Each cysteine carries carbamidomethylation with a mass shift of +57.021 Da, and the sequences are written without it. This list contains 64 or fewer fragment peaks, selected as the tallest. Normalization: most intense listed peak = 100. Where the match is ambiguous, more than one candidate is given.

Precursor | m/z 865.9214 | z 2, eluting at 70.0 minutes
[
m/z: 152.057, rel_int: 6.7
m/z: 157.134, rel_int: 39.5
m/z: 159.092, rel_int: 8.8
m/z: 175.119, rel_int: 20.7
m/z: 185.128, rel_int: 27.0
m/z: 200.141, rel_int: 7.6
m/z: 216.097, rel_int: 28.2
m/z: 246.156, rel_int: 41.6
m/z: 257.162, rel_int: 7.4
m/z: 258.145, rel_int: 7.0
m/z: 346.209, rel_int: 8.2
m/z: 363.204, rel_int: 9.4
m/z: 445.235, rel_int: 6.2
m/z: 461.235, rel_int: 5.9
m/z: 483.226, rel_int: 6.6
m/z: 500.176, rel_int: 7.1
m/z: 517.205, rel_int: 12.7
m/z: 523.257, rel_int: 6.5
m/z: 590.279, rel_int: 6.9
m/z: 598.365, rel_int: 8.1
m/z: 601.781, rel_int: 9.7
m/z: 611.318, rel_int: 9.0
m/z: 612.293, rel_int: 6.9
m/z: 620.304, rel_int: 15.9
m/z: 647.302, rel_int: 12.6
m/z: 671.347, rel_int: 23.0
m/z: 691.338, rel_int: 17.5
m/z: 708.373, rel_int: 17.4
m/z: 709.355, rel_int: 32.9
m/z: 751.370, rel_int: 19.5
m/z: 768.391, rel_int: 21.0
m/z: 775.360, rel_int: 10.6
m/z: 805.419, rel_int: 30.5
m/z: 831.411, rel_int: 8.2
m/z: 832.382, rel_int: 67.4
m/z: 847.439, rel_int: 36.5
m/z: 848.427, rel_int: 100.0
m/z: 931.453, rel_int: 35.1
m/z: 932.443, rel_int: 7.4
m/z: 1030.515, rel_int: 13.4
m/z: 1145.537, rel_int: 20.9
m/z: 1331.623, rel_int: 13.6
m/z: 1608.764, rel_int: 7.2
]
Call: AISQWDVVGGAGEDAQK
Conf.: very strong, 99%
Formula: C74H115N21O27
Calculated mass: 1729.8271 Da
Share of listed intensity explained: 37%
Bond coverage: 11 of 16
From protein: Dihydroxy-acid dehydratase (ilvD, Q1LEH9)
Residues: 363-379
Peptide ends: one end was not made by the enzyme
Order taken from the database: A1-I2, S3-Q4, G10-A11, A15-K17
Fragment assignments:
| m/z | ion |
|---|---|
| 157.134 | a2 |
| 159.092 | immonium W |
| 185.128 | b2 |
| 257.162 | y2-H2O |
| 258.145 | y2-NH3 |
| 346.209 | y3 |
| 461.235 | y4 |
| 517.205 | SQWD internal |
| 590.279 | y5 |
| 647.302 | y6 |
| 775.360 | y8 |
| 832.382 | y9 |
| 931.453 | y10 |
| 1030.515 | y11 |
| 1145.537 | y12 |
| 1331.623 | y13 |

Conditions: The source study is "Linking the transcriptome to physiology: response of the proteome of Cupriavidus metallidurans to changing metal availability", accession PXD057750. The sample originates from Cupriavidus metallidurans CH34. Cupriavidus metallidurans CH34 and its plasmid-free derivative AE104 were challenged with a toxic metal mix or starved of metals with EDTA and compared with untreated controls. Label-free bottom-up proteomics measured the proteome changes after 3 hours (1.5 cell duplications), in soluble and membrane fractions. Enzymatic digestion was performed using trypsin. The spectra come from Orbitrap Exploris 480, and fragmentation was by HCD.